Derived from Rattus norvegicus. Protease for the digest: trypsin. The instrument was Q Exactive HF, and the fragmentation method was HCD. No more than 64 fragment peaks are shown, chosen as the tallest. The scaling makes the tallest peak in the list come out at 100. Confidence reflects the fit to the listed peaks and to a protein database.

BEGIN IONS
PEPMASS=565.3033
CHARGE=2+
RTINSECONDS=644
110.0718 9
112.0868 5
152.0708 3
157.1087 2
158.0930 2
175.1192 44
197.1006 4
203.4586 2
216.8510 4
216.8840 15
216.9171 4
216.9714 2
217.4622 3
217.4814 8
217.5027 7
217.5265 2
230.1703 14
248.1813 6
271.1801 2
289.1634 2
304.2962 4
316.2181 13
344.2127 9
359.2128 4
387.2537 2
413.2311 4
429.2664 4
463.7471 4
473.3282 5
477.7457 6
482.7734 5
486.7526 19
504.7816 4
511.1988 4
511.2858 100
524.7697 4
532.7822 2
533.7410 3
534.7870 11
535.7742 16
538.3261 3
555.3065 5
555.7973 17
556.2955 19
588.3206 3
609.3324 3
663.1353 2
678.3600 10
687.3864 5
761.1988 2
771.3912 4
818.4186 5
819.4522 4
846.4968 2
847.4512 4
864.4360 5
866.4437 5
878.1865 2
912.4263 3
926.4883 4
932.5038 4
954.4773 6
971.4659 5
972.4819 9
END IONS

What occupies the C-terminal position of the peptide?
Arginine [R].

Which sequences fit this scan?
[TMT6plex]-EAGTVMHR [very likely, 95%]

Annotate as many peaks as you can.
y1 (175.1192), y7 (771.3912), b1 (359.2128), b4 (588.3206), b5 (687.3864), b6 (818.4186), y1-H2O (157.1087), y1-NH3 (158.0930), parent-H2O 2+ (556.2955), immonium H (110.0718), immonium R-NH3 (112.0868), cleaved tag (230.1703)

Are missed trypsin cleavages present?
None were missed.

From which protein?
BBSome complex member BBS1 (Bbs1, A6HZ05), residues 444 to 451.

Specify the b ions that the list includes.
b1, b4, b5 and b6.

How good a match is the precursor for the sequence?
The m/z should be 565.3029 in theory, so the error is +0.7 ppm.